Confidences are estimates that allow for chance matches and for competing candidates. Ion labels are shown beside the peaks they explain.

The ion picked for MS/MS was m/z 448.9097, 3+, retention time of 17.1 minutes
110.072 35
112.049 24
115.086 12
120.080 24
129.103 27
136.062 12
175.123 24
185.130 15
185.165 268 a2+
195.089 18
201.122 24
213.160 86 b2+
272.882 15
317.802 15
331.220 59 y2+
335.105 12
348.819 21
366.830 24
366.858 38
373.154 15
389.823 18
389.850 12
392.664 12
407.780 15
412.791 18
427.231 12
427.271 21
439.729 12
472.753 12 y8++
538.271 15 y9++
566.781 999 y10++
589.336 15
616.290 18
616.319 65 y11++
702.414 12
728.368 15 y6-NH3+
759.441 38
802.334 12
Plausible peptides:
1. LVGMAQTTPDRR (0.90)
Monoisotopic mass: 1343.6980 Da | Precursor error: +6.9 ppm | Explained intensity: 73% | Backbone bonds with an ion: 5 of 11 | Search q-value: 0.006

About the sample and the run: The material is from Cannabis sativa. The sample: material: hypocotyl; treatment: control. The peptides come from proteins digested with trypsin. Precursors were fragmented using CID; instrument: TripleTOF 6600.